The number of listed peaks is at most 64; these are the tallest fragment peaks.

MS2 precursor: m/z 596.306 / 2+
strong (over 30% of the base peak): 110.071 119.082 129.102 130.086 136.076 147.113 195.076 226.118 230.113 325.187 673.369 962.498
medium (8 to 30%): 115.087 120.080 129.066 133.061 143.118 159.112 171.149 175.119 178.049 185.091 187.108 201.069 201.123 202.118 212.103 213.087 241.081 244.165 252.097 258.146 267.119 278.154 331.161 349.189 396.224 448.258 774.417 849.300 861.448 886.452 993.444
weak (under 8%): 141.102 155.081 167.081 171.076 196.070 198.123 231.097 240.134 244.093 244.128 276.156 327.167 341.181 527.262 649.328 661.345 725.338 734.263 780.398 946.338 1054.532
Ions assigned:
* 147.11 = y1 +K
* 278.15 = y2 +M
* 349.19 = y3 +A
* 448.26 = y4 +V
* 673.37 = y6 +PQ
* 774.42 = y7 +T
* 861.45 = y8 +S
* 962.50 = y9 +T
* 230.11 = b2 +TQ
* 331.16 = b3 +T
* 129.10 = y1-H2O
* 130.09 = y1-NH3
* 212.10 = b2-H2O
* 213.09 = b2-NH3
* 202.12 = a2
* 325.19 = int(PQV)
* 327.17 = int(TPQ)
* 396.22 = int(PQVA)
* 527.26 = int(PQVAM)
Best hit: TQTSTPQVAMK
Certainty: very high
Next best: none
Chemical formula: C49H86N14O18S; Monoisotopic mass: 1190.5965 Da; Backbone bonds with an ion: 8 of 10; Observed mass: 1190.597 Da

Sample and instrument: The study covers Spodoptera frugiperda and Trichoplusia ni. The sample: strain: Sf21; material: cells; extract: tryptic peptides, high pH reversed-phase prefractionated; method: MaxQuant Andromeda peak list, HCD FTMS. Proteins were digested with trypsin. Where isotope peaks gave a fragment's charge, it was converted to its singly charged m/z.